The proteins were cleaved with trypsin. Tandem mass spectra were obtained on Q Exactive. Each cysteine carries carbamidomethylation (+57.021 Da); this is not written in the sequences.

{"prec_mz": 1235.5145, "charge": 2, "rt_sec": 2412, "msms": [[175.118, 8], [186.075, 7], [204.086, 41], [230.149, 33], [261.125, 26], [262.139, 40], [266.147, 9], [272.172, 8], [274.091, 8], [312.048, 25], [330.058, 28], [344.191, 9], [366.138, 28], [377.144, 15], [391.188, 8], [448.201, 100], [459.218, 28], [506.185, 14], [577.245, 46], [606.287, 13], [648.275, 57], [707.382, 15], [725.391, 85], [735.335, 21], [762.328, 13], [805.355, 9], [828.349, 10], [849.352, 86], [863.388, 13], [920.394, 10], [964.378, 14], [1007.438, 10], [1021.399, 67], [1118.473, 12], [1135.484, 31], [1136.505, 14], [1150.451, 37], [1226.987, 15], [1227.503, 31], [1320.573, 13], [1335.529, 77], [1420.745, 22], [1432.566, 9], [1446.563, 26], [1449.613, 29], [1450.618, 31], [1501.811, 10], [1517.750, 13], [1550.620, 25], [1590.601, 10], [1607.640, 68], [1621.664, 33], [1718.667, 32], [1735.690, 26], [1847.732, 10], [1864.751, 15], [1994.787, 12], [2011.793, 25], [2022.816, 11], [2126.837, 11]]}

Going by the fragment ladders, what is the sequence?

For precursor m/z 1235.5145 and charge 2+: neutral mass 2469.014 Da.

y series (read from the C-terminus; start 19.018, water plus a proton):
y2 262.139: +243.121 = a gap that may be D + K, or R + S (this step gives no order)
y3 391.188: +129.049 = E
y4 448.201: +57.013 = G
y5 577.245: +129.044 = E
y6 648.275: +71.030 = A
y7 762.328: +114.053 = N
y8 849.352: +87.024 = S
y9 964.378: +115.026 = D
y10 1021.399: +57.021 = G
y11 1150.451: +129.052 = E
y13 1335.529: +185.078 = a gap that may be A + N, or G + Q (this step gives no order)
y15 1550.620: +215.091 = a gap that may be N + T, or Q + S (this step gives no order)
y16 1607.640: +57.020 = G
y17 1735.690: +128.050 = Q
y18 1864.751: +129.061 = E
y20 2126.837: +262.086 = a gap that may be D + F, or M + M (this step gives no order)
Delta (MH+ - last y): 343.18 = a gap, left open

b series, read from the N-terminus, starting from a proton (1.007):
b2 230.149: +229.142 = a gap that may be K + T (this step gives no order)
b3 344.191: +114.042 = N
b4 459.218: +115.027 = D
b5 606.287: +147.069 = F
b6 735.335: +129.048 = E
b7 863.388: +128.053 = Q
b8 920.394: +57.006 = G
b9 1007.438: +87.044 = S
b10 1135.484: +128.046 = Q
b12 1320.573: +185.089 = a gap that may be A + N, or G + Q (this step gives no order)
b13 1449.613: +129.040 = E
b15 1621.664: +172.051 = a gap that may be D + G (this step gives no order)
b? 2022.816: +401.152 = a gap, left open

That gives [229.142 Da]NDFEQGSQ[185.089 Da]EGDSNAEGE[243.121 Da]; these steps do not settle the rest.

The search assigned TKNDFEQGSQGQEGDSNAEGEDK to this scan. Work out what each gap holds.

229.142: TK, 229.143 by calculation
185.089: GQ, 185.080 by calculation
243.121: DK, 243.122 by calculation
The peptide's calculated mass is 2469.016 Da.

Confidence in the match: 99%
Assigned peaks: 230.149: b2 | 262.139: y2 | 344.191: b3 | 377.144: int. NDF | 391.188: y3 | 448.201: y4 | 459.218: b4 | 506.185: int. NDFE | 577.245: y5 | 606.287: b5 | 648.275: y6 | 735.335: b6 | 762.328: y7 | 849.352: y8 | 863.388: b7 | 920.394: b8 | 964.378: y9 | 1007.438: b9 | 1021.399: y10 | 1118.473: b10-17 | 1135.484: b10 | 1150.451: y11 | 1226.987: prec-17^2 | 1320.573: b12 | 1335.529: y13 | 1446.563: y14-17 | 1449.613: b13 | 1450.618: b13 M+1 | 1550.620: y15 | 1590.601: y16-17 | 1607.640: y16 | 1621.664: b15 | 1718.667: y17-17 | 1735.690: y17 | 1847.732: y18-17 | 1864.751: y18 | 1994.787: y19-17 | 2011.793: y19 | 2022.816: b19 | 2126.837: y20